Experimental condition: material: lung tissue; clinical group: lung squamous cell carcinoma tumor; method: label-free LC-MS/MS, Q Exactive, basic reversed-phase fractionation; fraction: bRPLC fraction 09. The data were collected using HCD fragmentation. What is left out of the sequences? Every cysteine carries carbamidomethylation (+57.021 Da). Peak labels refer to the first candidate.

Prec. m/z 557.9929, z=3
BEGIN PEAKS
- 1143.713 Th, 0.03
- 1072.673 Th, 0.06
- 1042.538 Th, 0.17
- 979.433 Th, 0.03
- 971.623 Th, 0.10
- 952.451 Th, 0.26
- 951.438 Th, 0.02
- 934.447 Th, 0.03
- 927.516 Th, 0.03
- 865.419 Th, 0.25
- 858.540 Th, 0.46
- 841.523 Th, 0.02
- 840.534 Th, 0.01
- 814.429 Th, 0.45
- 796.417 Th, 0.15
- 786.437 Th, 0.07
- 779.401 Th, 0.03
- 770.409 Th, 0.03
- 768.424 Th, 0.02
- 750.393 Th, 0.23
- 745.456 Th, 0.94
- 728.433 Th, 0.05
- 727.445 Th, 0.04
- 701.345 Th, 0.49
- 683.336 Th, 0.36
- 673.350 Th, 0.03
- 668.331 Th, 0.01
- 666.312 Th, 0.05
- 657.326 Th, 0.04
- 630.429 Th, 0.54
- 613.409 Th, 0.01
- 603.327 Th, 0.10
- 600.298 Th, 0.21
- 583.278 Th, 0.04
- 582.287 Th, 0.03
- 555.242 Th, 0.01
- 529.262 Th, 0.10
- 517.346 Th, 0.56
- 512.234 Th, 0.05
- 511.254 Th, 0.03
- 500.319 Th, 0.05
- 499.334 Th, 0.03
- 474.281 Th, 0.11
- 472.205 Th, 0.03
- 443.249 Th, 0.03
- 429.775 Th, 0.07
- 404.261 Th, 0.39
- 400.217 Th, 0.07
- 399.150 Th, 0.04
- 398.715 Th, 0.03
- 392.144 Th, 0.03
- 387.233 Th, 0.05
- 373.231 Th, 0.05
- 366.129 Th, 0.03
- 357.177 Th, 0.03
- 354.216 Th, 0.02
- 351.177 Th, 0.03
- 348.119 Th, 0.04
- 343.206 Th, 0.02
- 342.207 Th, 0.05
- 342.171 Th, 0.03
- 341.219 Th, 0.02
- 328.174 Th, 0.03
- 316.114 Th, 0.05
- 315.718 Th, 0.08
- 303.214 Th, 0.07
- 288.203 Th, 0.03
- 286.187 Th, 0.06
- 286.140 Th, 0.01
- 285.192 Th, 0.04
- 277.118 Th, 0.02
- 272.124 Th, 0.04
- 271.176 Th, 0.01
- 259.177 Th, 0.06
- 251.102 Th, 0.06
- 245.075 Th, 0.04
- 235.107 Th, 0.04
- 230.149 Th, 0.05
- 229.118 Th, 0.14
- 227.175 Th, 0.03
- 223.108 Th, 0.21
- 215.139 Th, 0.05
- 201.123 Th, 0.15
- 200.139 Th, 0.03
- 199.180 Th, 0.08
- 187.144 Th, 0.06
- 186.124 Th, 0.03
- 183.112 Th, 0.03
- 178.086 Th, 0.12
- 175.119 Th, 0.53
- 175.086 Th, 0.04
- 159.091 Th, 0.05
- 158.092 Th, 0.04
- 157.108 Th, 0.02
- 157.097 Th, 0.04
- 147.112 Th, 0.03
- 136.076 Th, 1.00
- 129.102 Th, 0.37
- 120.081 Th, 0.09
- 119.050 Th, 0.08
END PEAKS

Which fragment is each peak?
129.102 (internal-GV-CO); 157.097 (internal-GV); 157.108 (y(1)-H2O); 158.092 (y(1)-NH3); 175.119 (y(1)); 186.124 (b(2)); 187.144 (internal-TI-CO); 199.180 (internal-II-CO); 201.123 (internal-ID-CO); 215.139 (internal-TI); 227.175 (internal-II); 229.118 (internal-ID); 230.149 (internal-TK); 245.075 (internal-DE); 259.177 (y(4)²⁺); 272.124 (internal-GVD); 285.192 (b(3)); 286.187 (y(2)-NH3); 303.214 (y(2)); 315.718 (y(5)²⁺); 316.114 (internal-DEA); 342.171 (b(7)-H2O²⁺); 351.177 (b(7)²⁺); 373.231 (y(6)²⁺); 387.233 (y(3)-NH3); 398.715 (b(8)-H2O²⁺); 400.217 (b(4)); 404.261 (y(3)); 429.775 (y(7)²⁺); 443.249 (internal-TIID); 499.334 (y(4)-H2O); 500.319 (y(4)-NH3); 511.254 (b(5)-H2O); 512.234 (b(5)-NH3); 517.346 (y(4)); 529.262 (b(5)); 582.287 (b(6)-H2O); 600.298 (b(6)); 613.409 (y(5)-NH3); 630.429 (y(5)); 673.350 (a(7)); 683.336 (b(7)-H2O); 701.345 (b(7)); 727.445 (y(6)-H2O); 728.433 (y(6)-NH3); 745.456 (y(6)); 786.437 (a(8)); 796.417 (b(8)-H2O); 814.429 (b(8)); 840.534 (y(7)-H2O); 858.540 (y(7)); 927.516 (b(9)); 971.623 (y(8)); 1042.538 (b(10)); 1072.673 (y(9)); 1143.713 (y(10))

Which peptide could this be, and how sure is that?
KGVDEATIIDILTKR (firm)

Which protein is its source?
Annexin A1 (ANXA1, P04083), residues 58 to 72.

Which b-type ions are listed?
b2, b3, b4, b5, b6, b7, b8, b9 and b10.